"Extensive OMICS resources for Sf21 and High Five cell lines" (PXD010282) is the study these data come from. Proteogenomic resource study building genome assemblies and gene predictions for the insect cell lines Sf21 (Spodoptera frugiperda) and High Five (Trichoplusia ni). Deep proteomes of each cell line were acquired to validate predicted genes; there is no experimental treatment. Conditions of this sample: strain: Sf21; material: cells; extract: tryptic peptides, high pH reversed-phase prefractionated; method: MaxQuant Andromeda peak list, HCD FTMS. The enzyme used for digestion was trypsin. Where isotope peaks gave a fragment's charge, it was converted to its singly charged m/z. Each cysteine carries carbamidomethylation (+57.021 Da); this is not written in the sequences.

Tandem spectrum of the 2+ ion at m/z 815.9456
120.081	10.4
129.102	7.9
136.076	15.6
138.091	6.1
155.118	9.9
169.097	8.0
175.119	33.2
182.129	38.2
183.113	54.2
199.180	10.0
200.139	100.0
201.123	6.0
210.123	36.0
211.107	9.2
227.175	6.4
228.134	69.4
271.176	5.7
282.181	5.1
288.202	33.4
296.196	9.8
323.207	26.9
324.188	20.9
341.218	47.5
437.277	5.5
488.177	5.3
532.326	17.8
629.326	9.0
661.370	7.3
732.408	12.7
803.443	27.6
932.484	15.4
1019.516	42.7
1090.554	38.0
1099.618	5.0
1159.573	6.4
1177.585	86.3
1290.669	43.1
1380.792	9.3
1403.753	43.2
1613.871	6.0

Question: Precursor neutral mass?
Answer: 1629.877 Da; that is (m/z − 1.00728) times 2.

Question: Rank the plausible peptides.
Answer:
#1 QVLLSASEAAEMILR | 99%

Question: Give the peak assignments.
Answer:
175.119: y1+
288.202: y2+
532.326: y4+
661.370: y5+
732.408: y6+
803.443: y7+
932.484: y8+
1019.516: y9+
1090.554: y10+
1177.585: y11+
1290.669: y12+
1403.753: y13+
228.134: b2+
341.218: b3+
271.176: y2-NH3+
1159.573: y11-H2O+
210.123: b2-H2O+
211.107: b2-NH3+
323.207: b3-H2O+
324.188: b3-NH3+
437.277: b4-NH3+
200.139: a2+
183.113: internal LS-H2O
199.180: internal LL-CO
201.123: internal LS
227.175: internal LL

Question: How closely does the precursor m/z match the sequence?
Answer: The theoretical m/z is 815.9453, which gives an error of +0.4 ppm.

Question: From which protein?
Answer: T-complex protein 1 subunit beta (LOC118263692, A0A9R0CWS6, Spodoptera frugiperda), residues 524 to 538 (not unique: other genes encoding it, 1).

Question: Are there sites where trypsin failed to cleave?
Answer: Zero missed sites.